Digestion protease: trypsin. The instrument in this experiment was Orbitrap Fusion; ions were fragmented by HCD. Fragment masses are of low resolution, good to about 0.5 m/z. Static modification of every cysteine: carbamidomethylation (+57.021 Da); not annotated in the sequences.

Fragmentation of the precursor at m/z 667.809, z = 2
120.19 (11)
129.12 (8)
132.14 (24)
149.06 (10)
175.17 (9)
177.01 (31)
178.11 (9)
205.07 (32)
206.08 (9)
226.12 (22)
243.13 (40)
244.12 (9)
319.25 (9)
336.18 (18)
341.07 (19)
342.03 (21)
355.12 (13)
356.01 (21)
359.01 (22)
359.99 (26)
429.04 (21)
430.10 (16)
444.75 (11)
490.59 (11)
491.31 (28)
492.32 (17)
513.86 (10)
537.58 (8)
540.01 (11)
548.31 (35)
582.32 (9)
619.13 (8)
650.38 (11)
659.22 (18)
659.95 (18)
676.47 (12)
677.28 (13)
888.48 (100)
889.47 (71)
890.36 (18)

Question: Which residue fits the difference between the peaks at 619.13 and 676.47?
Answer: Difference 57.34, in line with glycine (G) (residue mass 57.02).

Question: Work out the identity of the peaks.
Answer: 888.48 y9, 889.47 y9+i, 205.07 b2, 177.01 a2, 491.31 y5, 676.47 y7, 444.75 y9(2+), 120.19 imm. F, 175.17 y1, 319.25 b3, 619.13 y6

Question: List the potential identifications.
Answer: GFNQPDGQGGTTR, 0.99

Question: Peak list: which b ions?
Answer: b2 and b3.

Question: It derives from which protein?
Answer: Membrane-bound metallopeptidase (TK0001_3585, A0A2N9AS39), residues 329 to 341; it is shared, with other genes numbering 1.

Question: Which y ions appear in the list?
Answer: y1, y5, y6, y7 and y9.

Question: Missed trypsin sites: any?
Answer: Zero.